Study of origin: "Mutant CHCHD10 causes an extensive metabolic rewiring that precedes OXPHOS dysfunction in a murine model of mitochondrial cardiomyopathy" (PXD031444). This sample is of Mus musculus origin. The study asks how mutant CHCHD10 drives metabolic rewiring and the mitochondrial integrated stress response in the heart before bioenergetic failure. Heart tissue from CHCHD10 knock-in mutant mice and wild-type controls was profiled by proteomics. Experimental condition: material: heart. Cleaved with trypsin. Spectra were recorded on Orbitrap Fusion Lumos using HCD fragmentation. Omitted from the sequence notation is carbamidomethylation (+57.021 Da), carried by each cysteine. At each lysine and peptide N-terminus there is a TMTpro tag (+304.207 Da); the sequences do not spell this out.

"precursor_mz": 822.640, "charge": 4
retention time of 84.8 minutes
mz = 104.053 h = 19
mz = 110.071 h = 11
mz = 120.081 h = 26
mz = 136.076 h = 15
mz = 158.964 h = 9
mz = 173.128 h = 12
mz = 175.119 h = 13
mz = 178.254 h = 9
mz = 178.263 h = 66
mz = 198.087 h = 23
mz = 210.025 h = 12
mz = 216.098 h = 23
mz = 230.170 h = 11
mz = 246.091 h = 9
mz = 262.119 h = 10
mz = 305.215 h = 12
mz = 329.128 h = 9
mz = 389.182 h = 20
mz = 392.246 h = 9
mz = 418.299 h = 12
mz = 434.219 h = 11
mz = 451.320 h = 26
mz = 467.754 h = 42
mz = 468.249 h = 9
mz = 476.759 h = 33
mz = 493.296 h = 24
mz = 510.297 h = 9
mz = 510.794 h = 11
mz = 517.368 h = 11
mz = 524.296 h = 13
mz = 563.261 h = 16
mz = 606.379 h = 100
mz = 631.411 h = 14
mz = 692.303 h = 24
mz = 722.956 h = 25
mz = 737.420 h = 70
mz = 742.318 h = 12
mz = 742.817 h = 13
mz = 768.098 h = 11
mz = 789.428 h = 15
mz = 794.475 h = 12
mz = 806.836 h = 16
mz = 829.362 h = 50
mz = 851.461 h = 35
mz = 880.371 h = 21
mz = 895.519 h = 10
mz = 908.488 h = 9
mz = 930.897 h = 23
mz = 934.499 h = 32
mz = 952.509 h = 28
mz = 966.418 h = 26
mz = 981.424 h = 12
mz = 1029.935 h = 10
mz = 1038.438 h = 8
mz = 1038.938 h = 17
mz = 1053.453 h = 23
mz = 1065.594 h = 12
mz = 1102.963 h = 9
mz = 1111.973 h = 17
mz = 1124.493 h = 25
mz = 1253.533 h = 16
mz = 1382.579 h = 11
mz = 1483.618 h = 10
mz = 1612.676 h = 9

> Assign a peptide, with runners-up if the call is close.
STLMNTLFNTTFETEEASHHEECVR (near certain, 99%)

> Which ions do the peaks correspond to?
104.053 is immonium M, 110.071 is immonium H, 120.081 is immonium F, 175.119 is y1, 198.087 is int NT-H2O, 216.098 is int NT, 246.091 is int MN, 262.119 is int FN, 305.215 is tag ion, 392.246 is b1, 434.219 is y3, 493.296 is b2, 563.261 is y4, 606.379 is b3, 692.303 is y5, 737.420 is b4, 742.318 is y12++, 742.817 is y12++ 13C, 806.836 is y13++, 829.362 is y6, 851.461 is b5, 880.371 is y14++, 930.897 is y15++, 934.499 is b6-H2O, 952.509 is b6, 966.418 is y7, 981.424 is y16++, 1029.935 is y17-NH3++, 1038.438 is y17++, 1038.938 is y17++ 13C, 1053.453 is y8, 1065.594 is b7, 1102.963 is y18-H2O++, 1111.973 is y18++, 1124.493 is y9, 1253.533 is y10, 1382.579 is y11, 1483.618 is y12, 1612.676 is y13

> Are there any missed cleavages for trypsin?
None were missed.

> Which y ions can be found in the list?
y1, y3, y4, y5, y6, y7, y8, y9, y10, y11, y12, y13, y14, y15, y16, y17 and y18.

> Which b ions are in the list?
b1, b2, b3, b4, b5, b6 and b7.

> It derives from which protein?
Septin-8 (Septin8, Q8CHH9), residues 58 to 82.